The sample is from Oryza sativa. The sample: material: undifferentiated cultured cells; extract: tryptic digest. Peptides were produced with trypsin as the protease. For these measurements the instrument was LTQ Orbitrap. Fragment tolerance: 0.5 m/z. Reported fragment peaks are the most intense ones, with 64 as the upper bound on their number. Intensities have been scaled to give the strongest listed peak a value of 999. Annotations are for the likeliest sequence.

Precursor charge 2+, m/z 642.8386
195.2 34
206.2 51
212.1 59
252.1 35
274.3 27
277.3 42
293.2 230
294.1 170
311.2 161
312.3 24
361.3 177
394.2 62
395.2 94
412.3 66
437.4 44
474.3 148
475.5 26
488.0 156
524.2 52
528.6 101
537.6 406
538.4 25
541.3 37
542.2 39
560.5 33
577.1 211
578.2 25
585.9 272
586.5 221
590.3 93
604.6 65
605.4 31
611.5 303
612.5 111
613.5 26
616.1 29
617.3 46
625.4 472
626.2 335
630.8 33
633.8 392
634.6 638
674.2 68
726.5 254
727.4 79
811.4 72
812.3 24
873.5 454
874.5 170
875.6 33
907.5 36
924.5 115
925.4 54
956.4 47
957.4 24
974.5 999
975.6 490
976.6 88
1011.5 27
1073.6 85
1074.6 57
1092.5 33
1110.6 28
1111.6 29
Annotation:
y2	274.3
y3	361.3
y4	474.3
y5	611.5
y6	726.5
y7	873.5
y7^2	437.4
y8	974.5
y8^2	488.0
y9	1073.6
y9^2	537.6
y10^2	585.9
b2	212.1
b3	311.2
b4	412.3
b6	674.2
b7	811.4
b8	924.5
b9	1011.5
b10	1110.6
b2-NH3	195.2
b3-H2O	293.2
b4-H2O	394.2
b4-NH3	395.2
b5-H2O	541.3
b5-NH3	542.2
b8-NH3	907.5
b10-H2O	1092.5
parent-H2O^2	633.8
y4 13C	475.5
y5 13C	612.5
y6 13C	727.4
b7 13C	812.3
y7 13C	874.5
b8 13C	925.4
y8 13C	975.6
y9 13C	1074.6
Call: NPVTFDHLSVR
Confidence in the match: 99%
Modifications: none | Formula: C57H89N17O17 | Calculated monoisotopic mass: 1283.6622 Da | Mass error: +0.3 ppm | Matched intensity: 66% | Cleavages seen: 10 of 10 | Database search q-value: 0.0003 | Organism: Oryza sativa | Measured neutral mass: 1283.663 Da | Order not shown by the fragments: none